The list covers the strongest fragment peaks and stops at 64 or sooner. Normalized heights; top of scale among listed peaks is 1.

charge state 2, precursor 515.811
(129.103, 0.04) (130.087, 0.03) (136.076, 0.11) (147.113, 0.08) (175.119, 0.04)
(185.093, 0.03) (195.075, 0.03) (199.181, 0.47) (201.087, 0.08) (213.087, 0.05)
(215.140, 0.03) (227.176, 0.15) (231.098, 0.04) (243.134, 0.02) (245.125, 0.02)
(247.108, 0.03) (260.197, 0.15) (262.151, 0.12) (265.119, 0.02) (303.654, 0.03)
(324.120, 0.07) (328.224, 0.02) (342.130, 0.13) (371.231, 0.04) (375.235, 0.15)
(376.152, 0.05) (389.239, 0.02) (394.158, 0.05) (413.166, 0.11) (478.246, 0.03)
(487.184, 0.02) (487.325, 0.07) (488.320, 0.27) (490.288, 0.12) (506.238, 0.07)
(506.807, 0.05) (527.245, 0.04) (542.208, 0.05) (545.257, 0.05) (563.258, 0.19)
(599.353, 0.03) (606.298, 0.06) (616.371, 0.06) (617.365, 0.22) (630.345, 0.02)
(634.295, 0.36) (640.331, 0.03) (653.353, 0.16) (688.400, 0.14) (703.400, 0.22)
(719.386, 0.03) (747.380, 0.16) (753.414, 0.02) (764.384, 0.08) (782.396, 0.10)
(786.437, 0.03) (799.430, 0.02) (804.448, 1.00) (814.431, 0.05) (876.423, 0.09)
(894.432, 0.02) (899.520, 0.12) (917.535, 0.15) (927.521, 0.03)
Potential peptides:
#1 LLTSEGGILK (high, 90%)
#2 LLTSEGGLLK (very low, 5%)
PTMs: none
Order not fixed by the main ion series: G6-I8
What each peak is (top candidate):
147.11 → y1
260.20 → y2
487.33 → y5
616.37 → y6
703.40 → y7
804.45 → y8
917.54 → y9
227.18 → b2
328.22 → b3
129.10 → y1-H2O
130.09 → y1-NH3
786.44 → y8-H2O
899.52 → y9-H2O
640.33 → b7-H2O
753.41 → b8-H2O
199.18 → a2
506.81 → parent-H2O++
215.14 → internal-LT

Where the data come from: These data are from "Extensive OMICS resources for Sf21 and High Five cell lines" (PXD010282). The study's record names Spodoptera frugiperda and Trichoplusia ni. Experimental condition: strain: High Five; material: cells; extract: tryptic peptides, high pH reversed-phase prefractionated; method: MaxQuant Andromeda peak list, HCD FTMS. The peptides result from digestion with trypsin. The software merged each recognised isotope cluster into one peak at charge 1.